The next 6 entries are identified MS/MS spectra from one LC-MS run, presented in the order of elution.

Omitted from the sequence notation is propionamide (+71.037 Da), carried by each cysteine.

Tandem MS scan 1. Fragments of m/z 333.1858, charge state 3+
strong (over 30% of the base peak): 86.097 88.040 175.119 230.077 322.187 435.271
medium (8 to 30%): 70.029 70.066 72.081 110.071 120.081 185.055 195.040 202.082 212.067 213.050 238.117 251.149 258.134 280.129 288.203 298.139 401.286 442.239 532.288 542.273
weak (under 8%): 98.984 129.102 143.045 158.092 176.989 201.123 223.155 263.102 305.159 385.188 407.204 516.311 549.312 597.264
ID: HLSSGDLLR
Estimated confidence: 99%
Mods: none
Order not fixed by the main ion series: H1-L2, S3-G5
Interpreted peaks: 86.097 Imm-L/I; 88.040 Imm-D; 110.071 Imm-H; 158.092 y1-NH3; 175.119 y1; 223.155 a2; 251.149 b2; 288.203 y2; 401.286 y3; 407.204 b4-H2O; 516.311 y4; 597.264 b6

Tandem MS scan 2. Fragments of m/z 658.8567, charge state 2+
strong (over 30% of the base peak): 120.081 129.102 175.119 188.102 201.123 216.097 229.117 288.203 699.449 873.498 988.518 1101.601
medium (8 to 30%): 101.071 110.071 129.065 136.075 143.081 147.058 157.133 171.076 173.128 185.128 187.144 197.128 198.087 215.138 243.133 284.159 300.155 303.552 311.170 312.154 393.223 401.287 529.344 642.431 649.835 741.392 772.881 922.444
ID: NTLDCGLQILR
Estimated confidence: 90%
Mods: only the fixed ones
Order not fixed by the main ion series: N1-T2
Interpreted peaks: 101.071 Imm-Q; 175.119 y1; 187.144 internal TL-CO; 188.102 a2; 197.128 internal TL-H2O; 198.087 b2-H2O; 201.123 internal LD-CO; 215.138 internal TL; 216.097 b2; 229.117 internal LD; 288.203 y2; 311.170 b3-H2O; 312.154 b3-NH3; 401.287 y3; 529.344 y4; 642.431 y5; 649.835 parent-H2O 2+; 699.449 y6; 873.498 y7; 988.518 y8; 1101.601 y9

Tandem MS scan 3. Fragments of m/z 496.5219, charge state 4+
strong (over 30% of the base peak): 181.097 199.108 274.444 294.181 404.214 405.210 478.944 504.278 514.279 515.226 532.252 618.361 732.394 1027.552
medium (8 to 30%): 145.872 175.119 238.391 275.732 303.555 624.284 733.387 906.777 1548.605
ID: FAAANGIPTIPGQQLVTER
Estimated confidence: 90%
Mods: none
Order not fixed by the main ion series: F1-G6, I7-I10, P11-L15, T17-E18
Interpreted peaks: 175.119 y1; 181.097 internal PT-H2O; 199.108 internal PT; 405.210 y3; 504.278 y4; 514.279 y9 2+; 515.226 b6-NH3; 532.252 b6; 1027.552 y9

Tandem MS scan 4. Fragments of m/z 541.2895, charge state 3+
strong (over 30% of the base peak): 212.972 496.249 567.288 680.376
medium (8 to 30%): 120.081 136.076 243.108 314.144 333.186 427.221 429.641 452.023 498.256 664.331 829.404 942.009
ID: ETTLAANQLLAYASR
Estimated confidence: 90%
Mods: none
Order not fixed by the main ion series: E1-Q8, A13-R15
Interpreted peaks: 136.076 Imm-Y; 243.108 internal NQ; 314.144 internal ANQ; 333.186 y3; 427.221 b4-H2O; 496.249 y4; 498.256 b5-H2O; 567.288 y5; 680.376 y6; 829.404 b8

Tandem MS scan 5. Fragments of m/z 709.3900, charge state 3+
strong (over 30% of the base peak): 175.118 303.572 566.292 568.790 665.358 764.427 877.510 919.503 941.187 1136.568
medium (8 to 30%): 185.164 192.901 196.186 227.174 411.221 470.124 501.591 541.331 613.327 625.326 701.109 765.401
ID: GVSSRPEPPSAAILVVYLDR
Estimated confidence: 90%
Mods: none
Order not fixed by the main ion series: G1-A12, Y17-D19
Interpreted peaks: 175.118 y1; 227.174 internal IL; 566.292 y4; 568.790 b12 2+; 625.326 b13 2+; 665.358 y5; 764.427 y6; 877.510 y7; 1136.568 b12

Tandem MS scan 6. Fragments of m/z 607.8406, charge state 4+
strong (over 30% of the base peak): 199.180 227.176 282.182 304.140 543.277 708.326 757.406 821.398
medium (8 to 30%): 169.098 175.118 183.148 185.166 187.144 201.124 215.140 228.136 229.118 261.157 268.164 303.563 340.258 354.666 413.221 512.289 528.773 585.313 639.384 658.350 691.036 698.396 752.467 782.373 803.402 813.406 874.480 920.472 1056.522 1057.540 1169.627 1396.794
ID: ILIPALMVTAEKDLVLTPEM[+15.9949]SK
Estimated confidence: 90%
Mods: oxidation on M20
Order not fixed by the main ion series: P4-M7, V8-D13, P18-K22
Interpreted peaks: 169.098 internal PA; 187.144 internal LT-CO; 199.180 a2; 201.124 internal VT; 215.140 internal LT; 227.176 b2; 229.118 internal DL; 282.182 internal IPA; 304.140 y5 2+; 340.258 b3; 354.666 y6 2+; 413.221 internal PALM; 512.289 internal PALMV; 543.277 y5-CH4SO; 698.396 b13 2+; 708.326 y6; 752.467 b7; 757.406 y7-CH4SO; 803.402 y7-H2O; 821.398 y7; 920.472 y8

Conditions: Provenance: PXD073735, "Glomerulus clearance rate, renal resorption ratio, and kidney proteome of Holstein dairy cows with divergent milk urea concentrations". The material is from Bos taurus. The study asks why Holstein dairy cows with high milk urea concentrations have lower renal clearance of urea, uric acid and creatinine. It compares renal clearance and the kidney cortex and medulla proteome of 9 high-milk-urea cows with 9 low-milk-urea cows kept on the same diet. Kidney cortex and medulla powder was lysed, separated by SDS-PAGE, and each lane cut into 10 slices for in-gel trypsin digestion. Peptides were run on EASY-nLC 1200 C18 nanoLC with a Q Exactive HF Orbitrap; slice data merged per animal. Sample details: strain: German Holstein; material: kidney cortex and medulla; medium: total mixed ration, 15% crude protein. The proteins were cleaved with trypsin. Acquired on Q Exactive HF.